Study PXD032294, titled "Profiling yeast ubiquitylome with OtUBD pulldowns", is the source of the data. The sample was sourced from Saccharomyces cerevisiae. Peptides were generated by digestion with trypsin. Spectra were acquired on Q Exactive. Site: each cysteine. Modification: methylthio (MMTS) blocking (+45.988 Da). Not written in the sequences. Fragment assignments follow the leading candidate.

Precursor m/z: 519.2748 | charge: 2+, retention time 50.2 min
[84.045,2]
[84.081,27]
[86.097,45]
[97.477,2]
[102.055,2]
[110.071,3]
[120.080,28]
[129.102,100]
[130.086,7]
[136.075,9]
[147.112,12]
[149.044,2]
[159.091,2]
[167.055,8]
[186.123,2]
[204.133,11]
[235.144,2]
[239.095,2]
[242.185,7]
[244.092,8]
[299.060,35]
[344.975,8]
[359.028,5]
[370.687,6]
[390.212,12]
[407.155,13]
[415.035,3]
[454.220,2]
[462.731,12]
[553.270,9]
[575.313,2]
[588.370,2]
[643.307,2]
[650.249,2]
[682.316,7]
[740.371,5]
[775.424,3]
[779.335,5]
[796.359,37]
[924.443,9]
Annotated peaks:
mz,ion
147.112,y1
204.133,y2
390.212,y3
553.270,y4
682.316,y5
796.359,y6
462.731,y7^2
242.185,b2
129.102,y1-H2O
130.086,y1-NH3
186.123,y2-H2O
779.335,y6-NH3
454.220,y7-NH3^2
244.092,int. NE
407.155,int. NEY
84.045,Imm-E-H2O
84.081,Imm-K-NH3
86.097,Imm-L/I
102.055,Imm-E
136.075,Imm-Y
159.091,Imm-W
Peptide: IKNEYWGK (confidence 99%)
Mods: none | Formula: C49H72N12O13 | Bonds covered: 7 of 7 | Source protein: DNA-directed RNA polymerase I subunit RPA190 (RPA190, P10964) | Protein positions: 755-762 | Protein's organism: Saccharomyces cerevisiae | Measured neutral mass: 1036.535 Da